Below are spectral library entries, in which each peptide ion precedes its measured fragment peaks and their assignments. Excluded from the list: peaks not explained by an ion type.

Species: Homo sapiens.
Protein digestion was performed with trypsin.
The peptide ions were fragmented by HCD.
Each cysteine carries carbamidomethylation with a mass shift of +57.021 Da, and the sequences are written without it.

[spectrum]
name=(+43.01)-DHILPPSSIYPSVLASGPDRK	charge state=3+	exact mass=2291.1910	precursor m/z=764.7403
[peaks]
m/z:409.183; I:100.00; id:b3 / m/z:1126.620; I:99.38; id:y11 / m/z:296.099; I:91.02; id:b2 / m/z:522.267; I:85.72; id:b4 / m/z:136.076; I:66.15; id:imm(Y) / m/z:730.384; I:41.49; id:y7 / m/z:843.469; I:31.39; id:y8 / m/z:659.347; I:25.75; id:y6 / m/z:872.426; I:22.83; id:b8-18 / m/z:645.324; I:22.37; id:internal PPSSIY
m/z:985.510; I:18.94; id:b9-18 / m/z:1029.571; I:18.64; id:y10 / m/z:885.970; I:17.64; id:y17^2 / m/z:1003.521; I:16.66; id:b9 / m/z:303.214; I:16.55; id:y2 / m/z:1166.585; I:14.50; id:b10 / m/z:482.261; I:13.60; id:internal PPSSI / m/z:381.188; I:12.73; id:a3 / m/z:890.439; I:12.38; id:b8 / m/z:266.150; I:11.38; id:internal PSV-18
m/z:147.113; I:11.18; id:y1 / m/z:110.071; I:10.43; id:imm(H) / m/z:129.102; I:10.35; id:y1-18 / m/z:572.315; I:10.06; id:y5 / m/z:1289.684; I:9.82; id:y12 / m/z:284.160; I:9.23; id:internal PSV / m/z:369.177; I:8.53; id:internal PPSS / m/z:391.173; I:8.02; id:b3-18 / m/z:942.537; I:7.97; id:y9 / m/z:515.294; I:7.22; id:y4
m/z:211.145; I:6.65; id:internal LP / m/z:185.092; I:6.15; id:internal PS / m/z:785.395; I:6.07; id:b7-18 / m/z:185.129; I:5.77; id:internal LA / m/z:157.097; I:5.28; id:internal PS-28 / m/z:278.089; I:5.10; id:b2-18
Estimated probability: 0.99

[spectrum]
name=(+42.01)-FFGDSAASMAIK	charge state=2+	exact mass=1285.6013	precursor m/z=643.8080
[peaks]
m/z:162.092; I:100.00; id:a1 / m/z:120.081; I:54.15; id:imm(F) / m/z:309.160; I:33.18; id:a2 / m/z:950.460; I:21.03; id:y10 / m/z:147.113; I:11.68; id:y1 / m/z:331.233; I:10.35; id:y3 / m/z:129.102; I:9.05; id:y1-18 / m/z:549.302; I:8.42; id:y5 / m/z:260.196; I:7.33; id:y2 / m/z:620.342; I:6.67; id:y6
m/z:130.086; I:6.52; id:y1-17 / m/z:778.412; I:6.27; id:y8 / m/z:319.143; I:6.01; id:b2-18 / m/z:462.274; I:5.09; id:y4 / m/z:290.116; I:4.76; id:internal ASM / m/z:691.381; I:4.00; id:y7 / m/z:1097.536; I:2.40; id:y11 / m/z:205.097; I:2.36; id:internal FG / m/z:337.154; I:1.98; id:b2 / m/z:230.114; I:1.97; id:internal SAA
m/z:361.155; I:1.76; id:internal AASM / m/z:933.435; I:1.56; id:y10-17 / m/z:394.174; I:1.45; id:b3 / m/z:260.088; I:1.41; id:internal GDS
Estimated probability: 0.99